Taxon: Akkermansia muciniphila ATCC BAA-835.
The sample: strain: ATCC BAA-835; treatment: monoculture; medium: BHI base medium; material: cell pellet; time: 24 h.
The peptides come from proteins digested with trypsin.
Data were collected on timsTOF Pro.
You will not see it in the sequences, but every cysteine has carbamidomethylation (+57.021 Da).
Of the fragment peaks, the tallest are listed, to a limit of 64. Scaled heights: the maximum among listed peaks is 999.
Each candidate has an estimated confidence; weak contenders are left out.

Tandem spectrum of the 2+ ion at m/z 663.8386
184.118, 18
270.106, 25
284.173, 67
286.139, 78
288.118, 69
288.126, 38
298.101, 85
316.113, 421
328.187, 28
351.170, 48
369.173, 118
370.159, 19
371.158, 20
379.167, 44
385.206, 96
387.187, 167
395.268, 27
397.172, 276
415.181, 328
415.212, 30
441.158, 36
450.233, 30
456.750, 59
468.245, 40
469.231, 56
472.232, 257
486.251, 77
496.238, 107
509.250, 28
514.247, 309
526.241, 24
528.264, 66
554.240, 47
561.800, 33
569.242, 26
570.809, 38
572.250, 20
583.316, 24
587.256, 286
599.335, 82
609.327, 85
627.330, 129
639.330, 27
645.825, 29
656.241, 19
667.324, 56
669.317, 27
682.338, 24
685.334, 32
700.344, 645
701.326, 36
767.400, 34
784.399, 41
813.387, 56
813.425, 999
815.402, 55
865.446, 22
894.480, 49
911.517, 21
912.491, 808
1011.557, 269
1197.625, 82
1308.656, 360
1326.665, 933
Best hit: EGEVVIIDGMHK, almost certain, 99%
Mods: none
Molecular formula: C57H95N15O19S
Calculated mass: 1325.6649 Da
Mass error: -1.7 ppm
Intensity explained: 82%
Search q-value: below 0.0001
Measured neutral mass: 1325.663 Da
Residues the ladder does not order: H11-K12
Ions assigned:
184.118, 18 ?
270.106, 25 ?
284.173, 67 y2
286.139, 78 internal-GEV
288.118, 69 a3
288.126, 38 ?
298.101, 85 b3-H2O
316.113, 421 b3
328.187, 28 internal-EVV
351.170, 48 ?
369.173, 118 ?
370.159, 19 ?
371.158, 20 ?
379.167, 44 ?
385.206, 96 internal-GEVV
387.187, 167 a4
395.268, 27 ?
397.172, 276 b4-H2O
415.181, 328 b4
415.212, 30 y3
441.158, 36 ?
450.233, 30 ?
456.750, 59 y8^2
468.245, 40 ?
469.231, 56 ?
472.232, 257 y4
486.251, 77 a5
496.238, 107 b5-H2O
509.250, 28 ?
514.247, 309 b5
526.241, 24 ?
528.264, 66 ?
554.240, 47 ?
561.800, 33 y10-H2O^2
569.242, 26 y5-H2O
570.809, 38 y10^2
572.250, 20 ?
583.316, 24 ?
587.256, 286 y5
599.335, 82 a6
609.327, 85 b6-H2O
627.330, 129 b6
639.330, 27 ?
645.825, 29 ?
656.241, 19 ?
667.324, 56 ?
669.317, 27 ?
682.338, 24 y6-H2O
685.334, 32 ?
700.344, 645 y6
701.326, 36 ?
767.400, 34 ?
784.399, 41 ?
813.387, 56 ?
813.425, 999 y7
815.402, 55 ?
865.446, 22 ?
894.480, 49 y8-H2O
911.517, 21 ?
912.491, 808 y8
1011.557, 269 y9
1197.625, 82 y11
1308.656, 360 ?
1326.665, 933 precursor